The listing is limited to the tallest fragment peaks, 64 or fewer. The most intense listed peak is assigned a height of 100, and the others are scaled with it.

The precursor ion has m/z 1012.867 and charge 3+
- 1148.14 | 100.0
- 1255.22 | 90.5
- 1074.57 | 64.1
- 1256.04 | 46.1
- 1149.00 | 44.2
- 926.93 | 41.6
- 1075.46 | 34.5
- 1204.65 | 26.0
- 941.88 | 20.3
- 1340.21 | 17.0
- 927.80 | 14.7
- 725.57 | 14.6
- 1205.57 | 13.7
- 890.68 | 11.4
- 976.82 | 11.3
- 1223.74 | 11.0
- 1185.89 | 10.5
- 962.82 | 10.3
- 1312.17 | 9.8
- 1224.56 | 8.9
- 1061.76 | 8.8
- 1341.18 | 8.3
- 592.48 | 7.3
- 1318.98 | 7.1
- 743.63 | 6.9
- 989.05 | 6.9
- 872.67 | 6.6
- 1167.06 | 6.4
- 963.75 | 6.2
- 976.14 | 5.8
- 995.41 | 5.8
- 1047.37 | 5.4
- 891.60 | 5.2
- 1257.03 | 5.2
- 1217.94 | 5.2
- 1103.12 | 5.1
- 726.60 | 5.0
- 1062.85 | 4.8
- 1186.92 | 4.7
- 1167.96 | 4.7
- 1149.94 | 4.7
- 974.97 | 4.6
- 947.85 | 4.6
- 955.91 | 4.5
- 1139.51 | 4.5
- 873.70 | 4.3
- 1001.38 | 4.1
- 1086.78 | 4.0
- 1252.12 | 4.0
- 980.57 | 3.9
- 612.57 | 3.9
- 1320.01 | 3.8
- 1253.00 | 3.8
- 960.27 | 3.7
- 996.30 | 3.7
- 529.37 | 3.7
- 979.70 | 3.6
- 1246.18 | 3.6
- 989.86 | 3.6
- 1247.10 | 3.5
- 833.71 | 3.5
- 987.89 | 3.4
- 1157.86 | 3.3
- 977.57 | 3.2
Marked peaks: -
Peptide matches: unknown
Neutral mass: 3035.579 Da

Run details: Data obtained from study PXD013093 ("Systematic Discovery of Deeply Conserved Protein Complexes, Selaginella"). Sample: Selaginella moellendorffii. Experimental condition: run type: fraction series; material: green tissue; extract: native protein extract, size exclusion chromatography; fraction: SEC fraction 26. Proteins were proteolysed with trypsin. Acquisition instrument: Orbitrap Fusion Lumos. Low-resolution MS/MS; allow 0.5 m/z on fragment masses.